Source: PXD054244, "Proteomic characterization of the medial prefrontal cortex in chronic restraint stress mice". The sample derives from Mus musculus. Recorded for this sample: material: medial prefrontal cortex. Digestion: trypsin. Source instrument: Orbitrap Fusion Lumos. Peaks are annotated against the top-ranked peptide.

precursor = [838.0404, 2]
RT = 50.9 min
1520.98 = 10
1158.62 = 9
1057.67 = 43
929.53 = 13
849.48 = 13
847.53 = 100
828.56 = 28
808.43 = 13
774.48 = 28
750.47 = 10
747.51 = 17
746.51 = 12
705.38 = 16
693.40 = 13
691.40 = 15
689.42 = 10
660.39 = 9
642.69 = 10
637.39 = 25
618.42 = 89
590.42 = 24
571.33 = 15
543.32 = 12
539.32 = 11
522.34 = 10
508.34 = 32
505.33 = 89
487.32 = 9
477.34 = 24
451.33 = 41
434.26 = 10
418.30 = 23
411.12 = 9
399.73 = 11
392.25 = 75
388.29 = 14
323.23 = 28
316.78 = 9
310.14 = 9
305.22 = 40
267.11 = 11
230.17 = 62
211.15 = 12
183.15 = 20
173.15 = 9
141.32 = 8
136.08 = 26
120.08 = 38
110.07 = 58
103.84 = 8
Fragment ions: 305.22 is intact tag, 392.25 is b1, 451.33 is y1, 477.34 is a2, 487.32 is b2-18, 505.33 is b2, 508.34 is y2, 590.42 is a3, 618.42 is b3, 637.39 is y3, 750.47 is y4, 828.56 is b5, 847.53 is y5, 1057.67 is y7
Candidates, best first: {"[TMTpro]-SLLPLPLEGK[TMTpro]": 0.99}
Elemental formula: C66[13C]14H137N13[15N]4O20 | Error: +5.1 ppm | Matched intensity: 51% | Bond coverage: 8 of 9 | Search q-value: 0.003 | From protein: Leucine-rich repeat and fibronectin type-III domain-containing protein 2 (Lrfn2, Q80TG9) | Residues: 709-718 | Neutral mass: 1674.066 Da